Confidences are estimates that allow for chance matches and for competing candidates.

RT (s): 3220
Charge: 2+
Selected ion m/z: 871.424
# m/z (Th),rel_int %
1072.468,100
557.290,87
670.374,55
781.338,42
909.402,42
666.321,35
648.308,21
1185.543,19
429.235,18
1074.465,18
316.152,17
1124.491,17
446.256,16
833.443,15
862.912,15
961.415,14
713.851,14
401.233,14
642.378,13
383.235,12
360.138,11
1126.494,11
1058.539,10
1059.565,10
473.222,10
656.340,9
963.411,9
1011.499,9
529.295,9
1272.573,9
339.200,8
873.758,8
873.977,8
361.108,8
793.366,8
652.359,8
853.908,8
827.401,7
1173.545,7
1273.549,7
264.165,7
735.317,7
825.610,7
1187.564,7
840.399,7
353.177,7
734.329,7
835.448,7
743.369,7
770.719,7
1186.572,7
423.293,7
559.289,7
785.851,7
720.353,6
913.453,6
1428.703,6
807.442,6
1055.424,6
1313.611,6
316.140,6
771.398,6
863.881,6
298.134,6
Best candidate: LSDLQIYQDSFEQR
Certainty: firm, 99%
Mods: none
Elemental formula: C76H116N20O27
Calculated mass: 1740.8319 Da
Backbone bonds with an ion: 7 of 13
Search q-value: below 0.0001
Protein match: Cullin-4B (CUL4B, Q13620)
Location: 375-388
Protein's organism: Homo sapiens
Peptide ends: one end was not made by the enzyme
Order not fixed by the main ion series: L1-D3, S10-R14
Marked peaks: y5 at 666.321, y6 at 781.338, y7 at 909.402, y8 at 1072.468, y9 at 1185.543, y10 at 1313.611, y11++ at 713.851, b3 at 316.152, b4 at 429.235, b5 at 557.290, b6 at 670.374, b7 at 833.443, y5-H2O at 648.308, y8-NH3 at 1055.424, b3-H2O at 298.134, b6-H2O at 652.359, a5 at 529.295, a6 at 642.378, precursor-NH3++ at 862.912

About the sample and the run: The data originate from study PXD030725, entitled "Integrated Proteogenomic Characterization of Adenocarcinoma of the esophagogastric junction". The sample was prepared from Homo sapiens. Recorded for this sample: material: esophagogastric junction tissue. The digest was prepared with trypsin. Acquisition instrument: autoflex.